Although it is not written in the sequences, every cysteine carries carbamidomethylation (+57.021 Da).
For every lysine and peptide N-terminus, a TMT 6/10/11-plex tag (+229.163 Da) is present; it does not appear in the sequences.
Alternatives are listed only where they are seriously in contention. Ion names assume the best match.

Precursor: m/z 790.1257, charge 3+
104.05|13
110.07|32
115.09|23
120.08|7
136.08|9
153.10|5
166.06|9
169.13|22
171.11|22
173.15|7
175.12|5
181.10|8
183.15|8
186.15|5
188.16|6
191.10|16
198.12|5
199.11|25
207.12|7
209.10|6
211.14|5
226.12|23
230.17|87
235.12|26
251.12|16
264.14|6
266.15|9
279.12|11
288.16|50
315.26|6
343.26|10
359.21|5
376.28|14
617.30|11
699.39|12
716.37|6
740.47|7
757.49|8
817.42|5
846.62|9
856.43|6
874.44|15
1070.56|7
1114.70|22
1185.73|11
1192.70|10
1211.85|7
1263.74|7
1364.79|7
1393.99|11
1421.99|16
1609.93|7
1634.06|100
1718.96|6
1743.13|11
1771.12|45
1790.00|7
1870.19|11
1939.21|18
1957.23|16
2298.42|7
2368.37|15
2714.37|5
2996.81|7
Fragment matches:
mz,ion
120.08,imm. F
175.12,y1+
230.17,tag ion
359.21,b1+
617.30,b3+
716.37,b4+
740.47,y4-NH3+
757.49,y4+
817.42,b5+
856.43,b6-H2O+
874.44,b6+
1070.56,b8+
1114.70,y7+
1185.73,y8+
2368.37,parent+
Suggested sequence: EEEVTGPVIAPLFPQKR 90%
PTMs: only the fixed ones
Precursor mass error: -0.6 ppm
Bond coverage: 10 of 16
From protein: U5 small nuclear ribonucleoprotein 200 kDa helicase (SNRNP200, O75643)
Taxon: Homo sapiens
Precursor neutral mass: 2367.355 Da
Stretches of unproven order: P7-V8, P11-F13, P14-K16

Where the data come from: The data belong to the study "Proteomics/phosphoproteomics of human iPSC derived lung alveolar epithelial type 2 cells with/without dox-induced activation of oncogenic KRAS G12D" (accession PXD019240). Sample source (organism): Homo sapiens. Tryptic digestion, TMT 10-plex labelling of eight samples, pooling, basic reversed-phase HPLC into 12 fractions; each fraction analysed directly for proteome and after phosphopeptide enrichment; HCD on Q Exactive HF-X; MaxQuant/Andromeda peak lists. The sample: strain: iPSC line with NKX2-1 GFP and SFTPC tdTomato reporters; material: iPSC-derived alveolar epithelial type 2 cells; genotype: doxycycline-inducible KRAS G12D in AAVS1; extract: whole proteome; tmt mix: doxycycline vs vehicle. Enzyme: trypsin. Note that the instrument was Q Exactive HF-X. The software merged each recognised isotope cluster into one peak at charge 1.